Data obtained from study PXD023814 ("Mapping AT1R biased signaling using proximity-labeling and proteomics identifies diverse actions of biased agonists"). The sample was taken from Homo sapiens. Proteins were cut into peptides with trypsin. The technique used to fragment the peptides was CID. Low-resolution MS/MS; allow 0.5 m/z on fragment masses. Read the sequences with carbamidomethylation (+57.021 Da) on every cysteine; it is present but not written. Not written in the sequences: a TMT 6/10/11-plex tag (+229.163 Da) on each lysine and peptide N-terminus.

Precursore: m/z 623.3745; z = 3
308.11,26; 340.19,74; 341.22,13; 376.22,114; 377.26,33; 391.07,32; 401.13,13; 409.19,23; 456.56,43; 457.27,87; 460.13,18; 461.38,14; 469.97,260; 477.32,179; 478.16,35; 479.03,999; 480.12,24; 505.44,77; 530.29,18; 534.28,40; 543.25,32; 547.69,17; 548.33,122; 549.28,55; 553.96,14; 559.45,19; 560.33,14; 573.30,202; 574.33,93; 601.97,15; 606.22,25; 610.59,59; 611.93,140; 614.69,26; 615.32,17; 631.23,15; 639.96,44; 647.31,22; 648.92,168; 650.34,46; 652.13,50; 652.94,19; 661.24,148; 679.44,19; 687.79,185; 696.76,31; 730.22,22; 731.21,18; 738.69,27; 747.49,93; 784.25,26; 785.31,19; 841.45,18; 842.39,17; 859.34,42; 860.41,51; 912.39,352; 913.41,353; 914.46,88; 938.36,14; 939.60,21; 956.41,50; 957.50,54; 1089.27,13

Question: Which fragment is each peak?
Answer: y1 = 376.22, y1 M+1 = 377.26, y7-H2O^2 = 469.97, y2 = 477.32, y2 M+1 = 478.16, y7^2 = 479.03, b7^2 = 505.44, y3 = 548.33, y3 M+1 = 549.28, b3 = 573.30, b3 M+1 = 574.33, b9^2 = 610.59, b10^2 = 661.24, b11-H2O^2 or b11-NH3^2 = 687.79, b5 = 784.25, y6 = 859.34, b6 = 912.39, y7 = 956.41

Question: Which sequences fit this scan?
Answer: MVIPNQPPLTATK 99%

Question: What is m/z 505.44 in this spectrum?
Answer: m/z: 505.44 | Ion: b7^2 | Description: the first 7 residues (MVIPNQP), charge 2+